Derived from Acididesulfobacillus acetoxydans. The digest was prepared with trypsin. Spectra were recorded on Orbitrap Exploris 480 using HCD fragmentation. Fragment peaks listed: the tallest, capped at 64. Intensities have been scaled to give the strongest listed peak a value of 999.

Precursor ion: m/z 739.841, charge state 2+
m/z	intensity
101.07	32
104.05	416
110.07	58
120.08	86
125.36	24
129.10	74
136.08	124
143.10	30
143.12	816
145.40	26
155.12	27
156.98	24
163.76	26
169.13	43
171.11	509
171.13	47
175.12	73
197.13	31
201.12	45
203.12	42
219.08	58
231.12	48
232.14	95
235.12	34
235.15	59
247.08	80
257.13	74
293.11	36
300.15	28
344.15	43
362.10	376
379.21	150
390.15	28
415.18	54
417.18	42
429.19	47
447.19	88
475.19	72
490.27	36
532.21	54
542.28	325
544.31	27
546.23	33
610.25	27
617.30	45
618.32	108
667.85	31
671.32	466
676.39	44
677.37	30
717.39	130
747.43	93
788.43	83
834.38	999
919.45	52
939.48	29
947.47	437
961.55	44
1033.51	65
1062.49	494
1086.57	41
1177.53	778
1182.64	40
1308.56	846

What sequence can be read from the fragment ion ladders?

For the precursor at m/z 739.841 in charge state 2+, the neutral mass is 1477.667 Da.

y ions: C-terminus first, starting mass water plus a proton (19.018):
y1 175.12: +156.10 = R
y2 232.14: +57.02 = G
y3 379.21: +147.07 = F
y4 542.28: +163.07 = Y
y5 671.32: +129.04 = E
y6 834.38: +163.06 = Y
y7 947.47: +113.09 = L/I
y8 1062.49: +115.02 = D
y9 1177.53: +115.04 = D
y10 1308.56: +131.03 = M
Whole peptide (MH+) minus the last y ion: 170.11 = a gap consistent with A + V, or G + L/I

With a proton (1.007) as the starting point, the b ladder from the N-terminus reads:
b2 171.11: +170.10 = a gap consistent with A + V, or G + L/I
b4 417.18: +246.07 = a gap consistent with D + M
b5 532.21: +115.03 = D

Result: [170.10 Da]MDDLYEYFGR, incomplete where a mass is shown. L is written for L/I.

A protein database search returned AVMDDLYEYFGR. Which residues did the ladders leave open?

170.10 Da is AV, whose residues add up to 170.106.
Its calculated mass is 1477.655 Da, and the precursor gives 1477.667.

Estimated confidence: 99%
Peak assignments: 175.12 is y1 | 232.14 is y2 | 379.21 is y3 | 542.28 is y4 | 671.32 is y5 | 834.38 is y6 | 947.47 is y7 | 1062.49 is y8 | 1177.53 is y9 | 1308.56 is y10 | 171.11 is b2 | 417.18 is b4 | 532.21 is b5 | 143.12 is a2 | 203.12 is internal-VM-CO | 219.08 is internal-MD-CO | 231.12 is internal-VM | 247.08 is internal-MD | 293.11 is internal-YE | 344.15 is internal-DDL | 362.10 is internal-MDD | 475.19 is internal-MDDL | 104.05 is immonium M | 120.08 is immonium F | 136.08 is immonium Y
Likely interfering peptide: YVLQHPAEFVNMAVQDLSR, 3+, precursor 739.71. Ions: 618.32 is y5 | 717.39 is y6 | 788.43 is y7 | 1033.51 is y9